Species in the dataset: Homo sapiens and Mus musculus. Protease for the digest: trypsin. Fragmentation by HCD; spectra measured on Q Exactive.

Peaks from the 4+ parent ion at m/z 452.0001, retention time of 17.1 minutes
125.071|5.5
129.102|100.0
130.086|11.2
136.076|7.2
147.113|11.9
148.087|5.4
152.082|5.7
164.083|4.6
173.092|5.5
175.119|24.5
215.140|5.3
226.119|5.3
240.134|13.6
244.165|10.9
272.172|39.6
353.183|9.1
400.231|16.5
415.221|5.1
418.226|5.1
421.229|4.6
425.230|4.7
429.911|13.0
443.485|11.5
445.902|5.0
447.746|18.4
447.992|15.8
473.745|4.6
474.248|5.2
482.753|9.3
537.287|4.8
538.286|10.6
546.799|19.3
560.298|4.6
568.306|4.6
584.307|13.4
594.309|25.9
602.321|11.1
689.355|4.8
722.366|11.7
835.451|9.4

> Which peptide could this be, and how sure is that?
  KNQTLQKEIQGHQPR (prob. 0.99)

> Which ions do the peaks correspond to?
[(175.119, "y1"), (215.140, "int. TL"), (226.119, "b2-NH3"), (272.172, "y2"), (400.231, "y3"), (418.226, "y7^2"), (447.746, "p-NH3^4"), (473.745, "y8-H2O^2"), (474.248, "y8-H2O^2 isotope"), (482.753, "y8^2"), (537.287, "y4"), (538.286, "y9-NH3^2"), (546.799, "y9^2"), (568.306, "b5-NH3"), (594.309, "y5"), (602.321, "y10-NH3^2"), (722.366, "y6"), (835.451, "y7")]

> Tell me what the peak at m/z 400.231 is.
The ion y3 accounts for m/z 400.231: the last 3 residues (QPR), charge 1+.

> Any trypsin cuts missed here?
Missed cleavages: 2; C-terminal to K1 and K7.

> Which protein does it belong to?
Spectrin beta chain, non-erythrocytic 1 (SPTBN1, Q01082, Homo sapiens), residues 1526 to 1540; it is shared, with other genes numbering 1.

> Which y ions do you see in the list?
y1, y2, y3, y4, y5, y6, y7, y8 and y9.